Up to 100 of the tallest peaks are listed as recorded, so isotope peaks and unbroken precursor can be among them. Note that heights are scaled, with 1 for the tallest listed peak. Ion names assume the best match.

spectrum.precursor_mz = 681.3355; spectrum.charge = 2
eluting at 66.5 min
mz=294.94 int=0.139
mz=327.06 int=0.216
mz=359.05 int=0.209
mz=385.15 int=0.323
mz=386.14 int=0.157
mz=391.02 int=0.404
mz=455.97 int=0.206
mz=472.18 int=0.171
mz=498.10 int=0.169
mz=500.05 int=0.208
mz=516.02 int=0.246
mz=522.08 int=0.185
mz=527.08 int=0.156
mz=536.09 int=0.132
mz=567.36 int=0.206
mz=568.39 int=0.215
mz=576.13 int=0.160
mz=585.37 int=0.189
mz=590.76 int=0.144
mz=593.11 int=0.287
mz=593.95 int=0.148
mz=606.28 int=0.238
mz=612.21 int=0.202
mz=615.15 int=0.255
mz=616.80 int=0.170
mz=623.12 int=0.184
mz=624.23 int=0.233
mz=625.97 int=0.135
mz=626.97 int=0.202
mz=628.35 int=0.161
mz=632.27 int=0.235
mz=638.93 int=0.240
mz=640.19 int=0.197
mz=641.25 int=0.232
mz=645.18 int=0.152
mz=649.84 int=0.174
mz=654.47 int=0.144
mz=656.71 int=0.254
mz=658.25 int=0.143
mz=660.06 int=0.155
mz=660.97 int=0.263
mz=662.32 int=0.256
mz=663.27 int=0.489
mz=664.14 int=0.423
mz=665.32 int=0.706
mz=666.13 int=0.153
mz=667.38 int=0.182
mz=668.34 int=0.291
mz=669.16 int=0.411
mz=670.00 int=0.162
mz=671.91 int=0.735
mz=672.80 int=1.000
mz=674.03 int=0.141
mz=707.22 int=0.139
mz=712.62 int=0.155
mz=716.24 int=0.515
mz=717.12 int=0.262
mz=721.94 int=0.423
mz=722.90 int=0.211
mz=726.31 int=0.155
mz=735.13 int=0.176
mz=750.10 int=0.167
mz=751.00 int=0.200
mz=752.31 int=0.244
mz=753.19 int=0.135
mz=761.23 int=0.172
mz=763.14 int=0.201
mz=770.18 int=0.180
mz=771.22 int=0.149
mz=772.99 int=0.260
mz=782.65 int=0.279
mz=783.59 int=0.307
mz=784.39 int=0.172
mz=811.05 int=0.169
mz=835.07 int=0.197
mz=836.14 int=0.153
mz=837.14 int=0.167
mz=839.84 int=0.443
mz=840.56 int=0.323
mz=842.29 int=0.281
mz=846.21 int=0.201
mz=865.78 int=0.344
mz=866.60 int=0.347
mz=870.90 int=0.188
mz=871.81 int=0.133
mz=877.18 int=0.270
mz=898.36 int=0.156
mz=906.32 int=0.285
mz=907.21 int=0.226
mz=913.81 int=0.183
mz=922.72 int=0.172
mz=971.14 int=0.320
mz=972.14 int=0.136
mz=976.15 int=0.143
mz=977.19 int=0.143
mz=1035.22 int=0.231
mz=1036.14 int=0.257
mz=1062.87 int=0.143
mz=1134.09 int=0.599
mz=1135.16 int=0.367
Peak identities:
- 327.06: b3+
- 391.02: y3+
- 455.97: b4+
- 522.08: y4+
- 527.08: b5+
- 593.11: y5+
- 593.95: y5+ isotope
- 640.19: b6+
- 671.91: parent-H2O++
- 721.94: y6+
- 722.90: y6+ isotope
- 835.07: y7+
- 906.32: y8+
- 971.14: b9+
- 972.14: b9+ isotope
- 1035.22: y9+
Likeliest peptide: NIVEALEAMDEK
ID confidence: high, 99%
Could also be: none
PTMs: none; Formula: C57H96N14O22S; Mass error: +1.5 ppm; Share of listed intensity explained: 18%; Stretches of unproven order: N1-V3, D10-K12

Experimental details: The protease here was trypsin. The technique used to fragment the peptides was CID. Fragment m/z values are accurate only to about 0.5.